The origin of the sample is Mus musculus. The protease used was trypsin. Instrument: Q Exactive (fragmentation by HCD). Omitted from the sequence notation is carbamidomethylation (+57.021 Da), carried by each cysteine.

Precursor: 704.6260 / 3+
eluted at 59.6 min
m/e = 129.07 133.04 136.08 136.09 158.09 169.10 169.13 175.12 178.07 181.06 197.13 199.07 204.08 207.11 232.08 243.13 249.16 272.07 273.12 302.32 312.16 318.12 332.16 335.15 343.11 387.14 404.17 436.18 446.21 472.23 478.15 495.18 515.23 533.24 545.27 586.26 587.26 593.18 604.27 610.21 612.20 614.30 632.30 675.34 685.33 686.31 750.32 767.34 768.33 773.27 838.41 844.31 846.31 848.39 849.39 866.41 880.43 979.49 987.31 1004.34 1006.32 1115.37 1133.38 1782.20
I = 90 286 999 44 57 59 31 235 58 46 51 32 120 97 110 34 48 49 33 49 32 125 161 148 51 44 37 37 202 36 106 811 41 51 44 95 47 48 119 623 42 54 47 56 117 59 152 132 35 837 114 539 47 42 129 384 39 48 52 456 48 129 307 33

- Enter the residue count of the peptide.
  A total of 17 residues.

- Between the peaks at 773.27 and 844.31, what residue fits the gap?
  The peaks are 71.04 apart, matching alanine (A) with residue mass 71.04.

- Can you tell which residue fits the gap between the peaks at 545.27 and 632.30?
  A difference of 87.03 is observed; it matches serine (S), residue mass 87.03.

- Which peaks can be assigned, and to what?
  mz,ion
133.04,imm(C(cam))
136.08,imm(Y)
158.09,y1-17
169.10,internal-PA
169.13,a2
175.12,y1
197.13,b2
204.08,internal-CA-28
232.08,internal-CA
243.13,internal-IE
273.12,internal-NSA
318.12,y2-17
332.16,internal-PAY
335.15,y2
387.14,y5^2
436.18,internal-AYNS
446.21,internal-PAYN
478.15,y3-17
495.18,y3
533.24,internal-PAYNS
545.27,b5
593.18,y4-17
604.27,internal-PAYNSA
610.21,y4
614.30,b6-18
632.30,b6
685.33,b7-18
686.31,b7-17
773.27,y5
838.41,a8
844.31,y6
848.39,b8-18
866.41,b8
979.49,b9
987.31,y7-17
1004.34,y7
1115.37,y8-18
1133.38,y8

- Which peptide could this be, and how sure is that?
  - VPAYNSAYIECAYDCCR, 99%

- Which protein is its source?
  Mucin-2 (Fcgbpl1, E9PVG8), residues 663 to 679.